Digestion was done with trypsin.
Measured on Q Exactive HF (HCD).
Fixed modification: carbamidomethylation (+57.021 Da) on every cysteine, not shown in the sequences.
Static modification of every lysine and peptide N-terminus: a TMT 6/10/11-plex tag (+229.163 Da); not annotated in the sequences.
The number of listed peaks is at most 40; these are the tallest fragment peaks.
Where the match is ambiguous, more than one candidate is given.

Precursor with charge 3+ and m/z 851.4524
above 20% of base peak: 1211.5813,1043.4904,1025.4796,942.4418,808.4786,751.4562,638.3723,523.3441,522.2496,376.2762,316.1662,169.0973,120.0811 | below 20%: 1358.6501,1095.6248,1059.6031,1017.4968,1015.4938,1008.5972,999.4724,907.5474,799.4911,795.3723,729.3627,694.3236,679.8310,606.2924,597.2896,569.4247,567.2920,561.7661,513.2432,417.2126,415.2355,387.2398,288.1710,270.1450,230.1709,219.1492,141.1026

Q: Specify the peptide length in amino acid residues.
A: 19 amino acid residues.

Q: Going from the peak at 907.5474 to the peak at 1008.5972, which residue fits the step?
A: Peak-to-peak difference 101.0498; matches threonine (T), residue mass 101.0477.

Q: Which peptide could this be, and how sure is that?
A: YADDTFTPAFVSTVGIDFK
ID confidence: 99%
Close rivals: none in contention

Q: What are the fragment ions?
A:
120.0811	Imm-F
141.1026	internal PA-CO
169.0973	internal PA
230.1709	whole tag
270.1450	internal TPA
316.1662	internal PAF
376.2762	y1
415.2355	internal PAFV
417.2126	internal FTPA
523.3441	y2
638.3723	y3
694.3236	b4
751.4562	y4
795.3723	b5
808.4786	y5
907.5474	y6
942.4418	b6
1008.5972	y7
1015.4938	a7
1025.4796	b7-H2O
1043.4904	b7
1095.6248	y8
1211.5813	b9
1358.6501	b10

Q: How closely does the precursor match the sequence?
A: With a calculated m/z of 851.4490, the error comes to +4.0 ppm.

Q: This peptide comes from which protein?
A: Ras-related protein Rab-3B (Rab3b, Q63941), residues 42 to 60.

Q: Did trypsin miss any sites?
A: Missed cleavages: none.

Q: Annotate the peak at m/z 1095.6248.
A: The annotation at m/z 1095.6248 is y8, which stands for the last 8 residues (STVGIDFK), charge 1+.